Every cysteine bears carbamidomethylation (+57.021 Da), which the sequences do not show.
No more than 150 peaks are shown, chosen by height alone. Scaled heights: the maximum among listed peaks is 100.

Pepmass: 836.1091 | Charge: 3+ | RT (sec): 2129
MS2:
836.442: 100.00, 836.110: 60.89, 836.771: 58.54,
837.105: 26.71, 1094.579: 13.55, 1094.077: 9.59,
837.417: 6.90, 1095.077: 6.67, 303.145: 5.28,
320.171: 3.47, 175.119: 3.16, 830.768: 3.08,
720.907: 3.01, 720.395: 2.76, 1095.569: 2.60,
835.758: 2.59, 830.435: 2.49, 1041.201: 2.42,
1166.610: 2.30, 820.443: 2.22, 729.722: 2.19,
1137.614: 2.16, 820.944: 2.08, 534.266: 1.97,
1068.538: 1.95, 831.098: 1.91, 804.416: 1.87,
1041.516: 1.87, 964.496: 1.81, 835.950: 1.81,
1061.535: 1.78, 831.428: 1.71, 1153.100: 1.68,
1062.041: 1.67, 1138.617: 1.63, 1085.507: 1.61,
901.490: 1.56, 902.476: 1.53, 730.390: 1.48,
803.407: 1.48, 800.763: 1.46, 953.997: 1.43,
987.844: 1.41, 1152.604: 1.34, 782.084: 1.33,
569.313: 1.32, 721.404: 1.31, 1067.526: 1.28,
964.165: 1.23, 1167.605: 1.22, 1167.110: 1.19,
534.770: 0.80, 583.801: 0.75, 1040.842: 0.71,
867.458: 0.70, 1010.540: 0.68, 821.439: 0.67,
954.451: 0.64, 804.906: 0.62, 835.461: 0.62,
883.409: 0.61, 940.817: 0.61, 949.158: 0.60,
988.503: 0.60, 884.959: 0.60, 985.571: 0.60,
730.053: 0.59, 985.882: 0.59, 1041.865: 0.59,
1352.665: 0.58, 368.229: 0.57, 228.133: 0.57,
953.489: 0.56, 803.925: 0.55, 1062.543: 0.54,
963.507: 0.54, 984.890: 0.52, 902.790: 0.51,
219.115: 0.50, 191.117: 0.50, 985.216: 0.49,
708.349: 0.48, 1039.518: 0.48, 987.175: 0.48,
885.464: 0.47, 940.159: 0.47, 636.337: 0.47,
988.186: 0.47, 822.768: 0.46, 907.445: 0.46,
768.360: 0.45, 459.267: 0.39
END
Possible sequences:
1) YRPALHEAEVWPRPYQQPIR, probability 0.99
PTMs: none; Molecular formula: C116H172N34O29; Calculated mass: 2505.3029 Da; Precursor mass error: +1.0 ppm; Matched intensity: 85%; From protein: Luciferase-family oxidoreductase (FRAAL4266, Q0RHW5); Neutral mass: 2505.305 Da; Stretches of unproven order: Y1-R2, P3-L5, A8-E9, P12-R13, P14-Q17, P18-I19
Ion assignments: 175.119 [y1+]; 303.145 [b2-NH3+]; 320.171 [b2+]; 368.229 [y3-NH3+]; 534.266 [b9++]; 534.770 [b9++ isotope]; 569.313 [y9-NH3++]; 583.801 [b10++]; 720.395 [y11++]; 729.722 [y18+++]; 730.053 [y18+++ isotope]; 730.390 [y18+++ 2nd isotope]; 820.443 [y13++]; 820.944 [y13++ isotope]; 821.439 [y13++ 2nd isotope]; 830.435 [parent-NH3+++]; 830.768 [parent-NH3+++ isotope]; 831.098 [parent-NH3+++ 2nd isotope]; 831.428 [parent-NH3+++ 3rd isotope]; 836.110 [parent+++]; 836.442 [parent+++ isotope]; 836.771 [parent+++ 2nd isotope]; 837.105 [parent+++ 3rd isotope]; 867.458 [b7+]; 884.959 [y14++]; 885.464 [y14++ isotope]; 901.490 [y7+]; 953.489 [y15++]; 988.503 [b16-H2O++]; 1061.535 [b17++]; 1062.041 [b17++ isotope]; 1062.543 [b17++ 2nd isotope]; 1067.526 [b9+]; 1094.077 [y18++]; 1094.579 [y18++ isotope]; 1095.077 [y18++ 2nd isotope]; 1095.569 [y18++ 3rd isotope]; 1137.614 [y9-NH3+]; 1138.617 [y9-NH3+ isotope]; 1352.665 [b11+]

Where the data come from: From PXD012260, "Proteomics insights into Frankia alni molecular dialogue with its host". This sample is of Frankia alni ACN14a origin. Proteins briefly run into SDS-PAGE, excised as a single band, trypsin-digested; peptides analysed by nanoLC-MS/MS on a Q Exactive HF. Recorded for this sample: strain: ACN14a. Protein digestion was performed with trypsin.